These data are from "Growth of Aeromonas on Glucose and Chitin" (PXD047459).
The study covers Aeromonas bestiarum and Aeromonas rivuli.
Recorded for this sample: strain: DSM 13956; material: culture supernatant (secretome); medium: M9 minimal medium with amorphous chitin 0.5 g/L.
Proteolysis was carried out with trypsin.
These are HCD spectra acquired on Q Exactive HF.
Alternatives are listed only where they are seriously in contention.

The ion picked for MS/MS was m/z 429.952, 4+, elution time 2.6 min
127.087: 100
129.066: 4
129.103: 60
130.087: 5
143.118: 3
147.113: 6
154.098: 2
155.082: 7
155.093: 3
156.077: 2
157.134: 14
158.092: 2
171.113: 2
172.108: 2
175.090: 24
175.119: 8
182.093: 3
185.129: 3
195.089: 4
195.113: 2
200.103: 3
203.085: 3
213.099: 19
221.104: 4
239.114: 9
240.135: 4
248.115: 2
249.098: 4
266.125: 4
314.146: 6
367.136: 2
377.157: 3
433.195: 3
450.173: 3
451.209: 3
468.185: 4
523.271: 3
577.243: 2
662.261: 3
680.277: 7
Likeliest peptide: AMKEQHQAIGGDHTHG
Certainty: 0.90
Also possible: none
Elemental formula: C70H109N25O24S | Monoisotopic mass: 1715.7798 Da | Cleavages seen: 5 of 15 | Order not fixed by the main ion series: A1-M2, K3-I9, G10-D12, H15-G16
Marked peaks:
127.087: 100 <?>
129.066: 4 <?>
129.103: 60 <?>
130.087: 5 <?>
143.118: 3 <?>
147.113: 6 <?>
154.098: 2 <?>
155.082: 7 <?>
155.093: 3 <?>
156.077: 2 <?>
157.134: 14 <?>
158.092: 2 <?>
171.113: 2 <?>
172.108: 2 <?>
175.090: 24 <a2>
175.119: 8 <?>
182.093: 3 <?>
185.129: 3 <?>
195.089: 4 <y2-H2O>
195.113: 2 <?>
200.103: 3 <?>
203.085: 3 <b2>
213.099: 19 <y2>
221.104: 4 <?>
239.114: 9 <?>
240.135: 4 <?>
248.115: 2 <?>
249.098: 4 <?>
266.125: 4 <?>
314.146: 6 <y3>
367.136: 2 <?>
377.157: 3 <?>
433.195: 3 <y4-H2O>
450.173: 3 <?>
451.209: 3 <y4>
468.185: 4 <?>
523.271: 3 <?>
577.243: 2 <?>
662.261: 3 <y7-H2O>
680.277: 7 <y7>